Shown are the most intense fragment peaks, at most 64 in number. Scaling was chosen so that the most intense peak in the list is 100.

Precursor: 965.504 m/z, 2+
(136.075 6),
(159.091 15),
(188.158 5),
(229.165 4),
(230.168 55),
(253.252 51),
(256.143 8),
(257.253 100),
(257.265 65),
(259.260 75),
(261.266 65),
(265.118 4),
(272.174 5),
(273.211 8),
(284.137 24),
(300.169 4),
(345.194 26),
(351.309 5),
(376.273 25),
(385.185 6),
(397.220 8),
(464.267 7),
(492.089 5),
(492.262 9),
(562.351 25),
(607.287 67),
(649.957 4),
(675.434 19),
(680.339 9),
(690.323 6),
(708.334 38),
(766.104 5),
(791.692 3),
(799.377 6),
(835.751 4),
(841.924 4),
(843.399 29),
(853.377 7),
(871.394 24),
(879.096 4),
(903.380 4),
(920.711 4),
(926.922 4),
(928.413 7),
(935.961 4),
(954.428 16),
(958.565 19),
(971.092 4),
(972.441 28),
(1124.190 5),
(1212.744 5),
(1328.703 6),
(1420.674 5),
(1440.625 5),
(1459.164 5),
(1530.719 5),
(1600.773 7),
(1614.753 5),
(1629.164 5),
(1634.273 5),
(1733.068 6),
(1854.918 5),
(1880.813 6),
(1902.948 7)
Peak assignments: Imm-Y at 136.08, Imm-W at 159.09, tag ion at 230.17, b(1) at 345.19, y(1) at 376.27, int TPW at 385.19, int PWL at 397.22, a(2) at 464.27, b(2) at 492.26, y(2) at 562.35, b(3) at 607.29, y(3) at 675.43, a(4) at 680.34, b(4)-H2O at 690.32, b(4) at 708.33, a(5) at 843.40, b(5)-H2O at 853.38, b(5) at 871.39, b(6)-H2O at 954.43, y(5) at 958.57, b(6) at 972.44
ID: [TMT6plex]-N[Deamidated]FDTYTPWLWK[TMT6plex] - 99%
Formula: C89[13C]8H134N16[15N]2O23; Calculated monoisotopic mass: 1929.0078 Da; Cleavages seen: 9 of 10; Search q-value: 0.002; Source protein: Metalloendopeptidase (MGAL_10B089820, A0A8B6E910); Location: 146-156; Species: Mytilus galloprovincialis; Order taken from the database: P7-W8

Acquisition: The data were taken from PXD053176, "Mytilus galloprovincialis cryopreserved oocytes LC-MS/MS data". Origin (species): Mytilus galloprovincialis. Recorded for this sample: material: oocytes; multiplexed conditions: seawater control, DMSO 1.5 M, ethylene glycol 1.5 M, each cryoprotectant with flash freezing or monitored slow freezing; fraction: 7. The peptides come from proteins digested with trypsin. Spectra were acquired on LTQ Orbitrap Elite.